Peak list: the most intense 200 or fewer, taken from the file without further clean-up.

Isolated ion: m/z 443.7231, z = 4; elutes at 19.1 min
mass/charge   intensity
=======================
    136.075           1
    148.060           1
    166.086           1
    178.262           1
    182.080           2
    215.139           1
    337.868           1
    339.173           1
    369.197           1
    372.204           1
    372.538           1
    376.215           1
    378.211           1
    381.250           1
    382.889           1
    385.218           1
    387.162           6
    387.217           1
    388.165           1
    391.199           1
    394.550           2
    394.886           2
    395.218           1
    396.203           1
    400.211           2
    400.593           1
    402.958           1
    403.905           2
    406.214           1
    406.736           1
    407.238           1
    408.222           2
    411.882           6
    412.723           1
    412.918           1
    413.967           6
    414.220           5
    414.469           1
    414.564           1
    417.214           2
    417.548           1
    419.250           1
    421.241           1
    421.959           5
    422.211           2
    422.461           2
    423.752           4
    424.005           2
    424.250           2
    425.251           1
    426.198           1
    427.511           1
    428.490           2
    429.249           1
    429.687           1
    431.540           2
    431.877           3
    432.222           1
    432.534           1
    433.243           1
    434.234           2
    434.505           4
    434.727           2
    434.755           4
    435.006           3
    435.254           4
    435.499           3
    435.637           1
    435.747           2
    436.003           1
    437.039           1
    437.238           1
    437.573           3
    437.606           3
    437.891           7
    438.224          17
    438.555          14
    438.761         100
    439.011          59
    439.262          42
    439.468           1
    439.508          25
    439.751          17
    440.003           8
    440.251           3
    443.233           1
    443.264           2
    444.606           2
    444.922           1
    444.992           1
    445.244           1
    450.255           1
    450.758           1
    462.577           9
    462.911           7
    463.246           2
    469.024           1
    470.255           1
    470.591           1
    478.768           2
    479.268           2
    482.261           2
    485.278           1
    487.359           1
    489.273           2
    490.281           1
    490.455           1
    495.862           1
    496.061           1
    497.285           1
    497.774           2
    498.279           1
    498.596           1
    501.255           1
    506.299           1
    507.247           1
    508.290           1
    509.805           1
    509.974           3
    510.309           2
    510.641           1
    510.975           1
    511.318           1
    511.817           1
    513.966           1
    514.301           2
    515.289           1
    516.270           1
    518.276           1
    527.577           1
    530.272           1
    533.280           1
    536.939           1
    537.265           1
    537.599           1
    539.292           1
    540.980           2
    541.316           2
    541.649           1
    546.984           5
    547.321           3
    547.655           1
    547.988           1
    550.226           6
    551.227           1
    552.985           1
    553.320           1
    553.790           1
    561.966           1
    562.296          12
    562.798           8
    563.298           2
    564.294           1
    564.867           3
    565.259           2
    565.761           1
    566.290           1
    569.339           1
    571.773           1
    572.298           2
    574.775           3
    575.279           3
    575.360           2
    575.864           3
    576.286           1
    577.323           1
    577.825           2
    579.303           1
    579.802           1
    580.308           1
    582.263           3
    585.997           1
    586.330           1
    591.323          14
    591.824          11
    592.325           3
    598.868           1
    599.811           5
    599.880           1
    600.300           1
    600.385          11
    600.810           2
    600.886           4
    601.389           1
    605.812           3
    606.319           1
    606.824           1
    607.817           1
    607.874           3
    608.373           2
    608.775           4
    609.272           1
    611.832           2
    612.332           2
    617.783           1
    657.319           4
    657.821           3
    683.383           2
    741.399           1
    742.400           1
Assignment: RDDYVEKDRSRGIY - probable
Theoretical neutral mass: 1770.8649 Da
Precursor error: -0.9 ppm
Bond coverage: 7 of 13
Protein's organism: Chlamydomonas reinhardtii
Observed mass: 1770.863 Da
Peptide ends: one end was not made by the enzyme
Residues the ladder does not order: R1-D3, K7-D8, R9-S10, R11-I13
Annotated peaks: y9^2 = 562.296, y11^3 = 462.577, y9^2 iso1 = 562.798, y11^3 iso1 = 462.911, b4 = 550.226, b3 = 387.162, y11^3 iso2 = 463.246, y10^2 = 611.832, y9^2 iso2 = 563.298, y10^3 = 408.222, y8^2 = 497.774, y10^2 iso1 = 612.332, y1 = 182.080, precursor-NH3^4 = 439.468, b3 iso1 = 388.165, b4 iso1 = 551.227, immonium Y = 136.075, y8^2 iso1 = 498.279, y6^2 = 376.215, y4 = 508.290

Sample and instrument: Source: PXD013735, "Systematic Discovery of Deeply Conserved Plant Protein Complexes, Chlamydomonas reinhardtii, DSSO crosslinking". The sample was prepared from Chlamydomonas reinhardtii. Experimental condition: run type: fraction series; strain: UTEX 90; material: whole-cell native extract; treatment: DSSO crosslinking (0.5 mM, 1 hour); extract: size exclusion chromatography fraction of native extract; fraction: SEC fraction 15. Digestion was done with chymotrypsin. MS instrument: Orbitrap Fusion Lumos | fragmentation: CID.